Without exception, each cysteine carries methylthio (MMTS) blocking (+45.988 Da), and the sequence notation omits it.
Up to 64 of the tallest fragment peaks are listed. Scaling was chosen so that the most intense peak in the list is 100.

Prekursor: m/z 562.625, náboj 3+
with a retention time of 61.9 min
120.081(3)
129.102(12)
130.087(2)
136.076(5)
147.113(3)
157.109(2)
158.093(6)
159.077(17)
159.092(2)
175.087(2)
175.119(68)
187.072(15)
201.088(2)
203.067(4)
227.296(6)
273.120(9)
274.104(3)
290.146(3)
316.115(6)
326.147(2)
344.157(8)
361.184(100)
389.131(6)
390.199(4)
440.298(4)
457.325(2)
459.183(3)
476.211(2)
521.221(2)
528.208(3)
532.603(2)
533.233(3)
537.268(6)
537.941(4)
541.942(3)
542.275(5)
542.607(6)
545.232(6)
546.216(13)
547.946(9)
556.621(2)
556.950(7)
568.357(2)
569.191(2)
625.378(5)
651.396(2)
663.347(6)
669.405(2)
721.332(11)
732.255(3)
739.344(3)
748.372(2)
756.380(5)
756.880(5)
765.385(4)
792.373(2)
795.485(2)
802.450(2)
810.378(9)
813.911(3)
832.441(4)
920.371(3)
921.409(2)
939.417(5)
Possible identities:
1. RLGIQTVAVYSDADR with a sodium ion in place of a proton (+21.982 Da); the site is not settled	0.90
Precursor neutral mass: 1684.853 Da
Peak identities:
y1	175.119
y2	290.146
y3	361.184
y14 2+	765.385
b4	440.298
b5	568.357
b6	669.405
b12 2+	663.347
b14 2+	756.380
y1-H2O	157.109
y1-NH3	158.093
y2-NH3	273.120
y3-NH3	344.157
b6-H2O	651.396
p-H2O 3+	556.621
p-NH3 3+	556.950
internal AD-CO	159.077
internal AD	187.072
immonium Y	136.076
b14 2+ isotope	756.880

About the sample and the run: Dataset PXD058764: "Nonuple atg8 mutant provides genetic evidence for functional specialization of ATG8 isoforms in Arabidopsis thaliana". The origin of the sample is Arabidopsis thaliana. The sample: strain: Col-0; material: seedlings, 7-day-old; extract: streptavidin pull-down of biotinylated proteins, on-bead trypsin digest. The sample was digested using trypsin. The instrument in this experiment was Orbitrap Exploris 480; ions were fragmented by HCD.